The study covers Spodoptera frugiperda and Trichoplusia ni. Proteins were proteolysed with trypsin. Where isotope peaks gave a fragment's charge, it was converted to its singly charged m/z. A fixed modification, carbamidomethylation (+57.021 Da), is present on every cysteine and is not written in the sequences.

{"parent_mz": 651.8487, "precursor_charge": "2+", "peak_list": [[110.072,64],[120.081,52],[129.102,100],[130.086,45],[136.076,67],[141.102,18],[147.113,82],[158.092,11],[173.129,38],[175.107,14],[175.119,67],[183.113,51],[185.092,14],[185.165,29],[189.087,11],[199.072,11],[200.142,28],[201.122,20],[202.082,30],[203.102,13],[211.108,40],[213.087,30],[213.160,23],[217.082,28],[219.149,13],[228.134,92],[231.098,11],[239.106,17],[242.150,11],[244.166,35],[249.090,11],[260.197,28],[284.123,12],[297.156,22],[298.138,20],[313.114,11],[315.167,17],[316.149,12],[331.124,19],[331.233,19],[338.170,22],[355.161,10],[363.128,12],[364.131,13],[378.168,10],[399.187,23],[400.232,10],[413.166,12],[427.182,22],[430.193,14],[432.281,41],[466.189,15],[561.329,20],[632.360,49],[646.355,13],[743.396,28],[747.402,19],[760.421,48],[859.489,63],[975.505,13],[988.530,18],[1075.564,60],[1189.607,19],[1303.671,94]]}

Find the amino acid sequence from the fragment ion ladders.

Precursor: m/z 651.8487; charge: 2+; neutral mass: 1301.683 Da.

Series: y; read from: C-terminus; start: water plus a proton (19.018):
y1 147.113: +128.095 = K
y2 260.197: +113.084 = L/I
y3 331.233: +71.036 = A
y4 432.281: +101.048 = T
y5 561.329: +129.048 = E
y6 632.360: +71.031 = A
y7 760.421: +128.061 = Q
y8 859.489: +99.068 = V
y9 988.530: +129.041 = E
y10 1075.564: +87.034 = S
y11 1189.607: +114.043 = N
From the final y ion to the whole peptide (MH+): 113.08 = L/I

b ions read from the N-terminal end; the starting point is a proton (1.007):
b2 228.134: +227.127 = a mass that would fit A + R, or L/I + N, or Q + V
b3 315.167: +87.033 = S

The matching peptide is INSEVQAETALK; 1301.683 Da is its calculated mass. Note that the steps do not separate L from I.

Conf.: 0.99
Labelled peaks: y1-18 (129.102), y1-17 (130.086), y1 (147.113), internal SE-28 (189.087), internal SE-18 (199.072), a2 (200.142), internal NS (202.082), internal ET-28 (203.102), b2-17 (211.108), internal ET-18 (213.087), internal SE (217.082), b2 (228.134), internal ET (231.098), y2 (260.197), b3-18 (297.156), b3-17 (298.138), internal NSE-18 (313.114), b3 (315.167), internal SEV (316.149), internal NSE (331.124), y3 (331.233), b4-17 (427.182), internal NSEV (430.193), y4 (432.281), y5 (561.329), y6 (632.360), y7-17 (743.396), y7 (760.421), y8 (859.489), y9 (988.530), y10 (1075.564), y11 (1189.607)